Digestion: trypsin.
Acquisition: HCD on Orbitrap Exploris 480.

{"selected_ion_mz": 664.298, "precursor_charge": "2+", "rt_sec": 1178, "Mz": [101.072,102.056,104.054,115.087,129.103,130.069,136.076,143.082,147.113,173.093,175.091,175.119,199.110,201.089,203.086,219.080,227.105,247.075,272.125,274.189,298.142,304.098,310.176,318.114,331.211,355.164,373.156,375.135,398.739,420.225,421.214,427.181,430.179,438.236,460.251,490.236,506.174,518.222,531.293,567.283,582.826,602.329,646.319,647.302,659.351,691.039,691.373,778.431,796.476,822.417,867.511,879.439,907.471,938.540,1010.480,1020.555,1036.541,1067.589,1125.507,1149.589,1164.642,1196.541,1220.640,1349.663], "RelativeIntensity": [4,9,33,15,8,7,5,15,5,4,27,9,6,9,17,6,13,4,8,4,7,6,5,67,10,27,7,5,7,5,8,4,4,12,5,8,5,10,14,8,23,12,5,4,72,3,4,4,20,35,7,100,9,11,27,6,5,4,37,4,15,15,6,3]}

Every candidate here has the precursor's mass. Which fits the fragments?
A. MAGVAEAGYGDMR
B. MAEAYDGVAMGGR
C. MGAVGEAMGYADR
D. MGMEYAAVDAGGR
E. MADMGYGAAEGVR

Answer: E

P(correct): 99%
Annotation:
mz,ion
175.119,y1
274.189,y2
331.211,y3
460.251,y4
531.293,y5
602.329,y6
659.351,y7
822.417,y8
879.439,y9
1010.480,y10
1125.507,y11
1196.541,y12
203.086,b2
318.114,b3
506.174,b5
175.091,a2
173.093,internal AE-CO
201.089,internal AE
219.080,internal DM-CO
247.075,internal DM
304.098,internal DMG
375.135,internal ADMG
102.056,imm E
104.054,imm M
136.076,imm Y
Apparently also in the isolation window: AAEAELPGRGLPEAEPEAAPERVPAK/4 at m/z 664.60, with b2 143.082, y1 147.113, b3 272.125, y7 796.476, y8 867.511, y10 1067.589, y11 1164.642